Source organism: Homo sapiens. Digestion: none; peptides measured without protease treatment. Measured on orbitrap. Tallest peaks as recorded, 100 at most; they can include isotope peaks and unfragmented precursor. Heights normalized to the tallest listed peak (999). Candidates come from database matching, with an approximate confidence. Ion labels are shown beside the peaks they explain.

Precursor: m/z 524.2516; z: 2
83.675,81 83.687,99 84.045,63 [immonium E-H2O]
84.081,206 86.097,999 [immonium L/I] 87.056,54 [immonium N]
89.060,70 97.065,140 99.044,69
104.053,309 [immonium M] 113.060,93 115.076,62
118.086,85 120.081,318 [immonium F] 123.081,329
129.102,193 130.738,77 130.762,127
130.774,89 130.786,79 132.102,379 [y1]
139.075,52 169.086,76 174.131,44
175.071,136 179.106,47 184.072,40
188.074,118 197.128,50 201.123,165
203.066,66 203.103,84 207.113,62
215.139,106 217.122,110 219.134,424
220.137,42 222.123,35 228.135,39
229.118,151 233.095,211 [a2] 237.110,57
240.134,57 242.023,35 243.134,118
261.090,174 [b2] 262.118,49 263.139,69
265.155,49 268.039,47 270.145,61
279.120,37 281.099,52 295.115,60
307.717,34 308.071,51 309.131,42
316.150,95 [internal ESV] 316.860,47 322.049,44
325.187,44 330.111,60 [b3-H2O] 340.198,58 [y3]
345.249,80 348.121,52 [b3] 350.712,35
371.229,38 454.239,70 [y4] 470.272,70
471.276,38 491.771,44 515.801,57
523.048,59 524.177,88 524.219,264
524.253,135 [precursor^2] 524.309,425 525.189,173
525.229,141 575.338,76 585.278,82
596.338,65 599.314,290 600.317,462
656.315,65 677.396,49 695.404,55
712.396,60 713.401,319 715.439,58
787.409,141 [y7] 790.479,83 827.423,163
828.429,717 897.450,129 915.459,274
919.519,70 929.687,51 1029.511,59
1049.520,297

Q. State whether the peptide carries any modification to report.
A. No.

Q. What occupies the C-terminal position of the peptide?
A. Leucine or isoleucine [L/I].

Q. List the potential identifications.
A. MESVFNHAI, 95%

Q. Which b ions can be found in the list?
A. b2 and b3.

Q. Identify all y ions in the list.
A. y1, y3, y4 and y7.

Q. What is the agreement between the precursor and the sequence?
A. The error is +3.0 ppm relative to the theoretical m/z of 524.2500.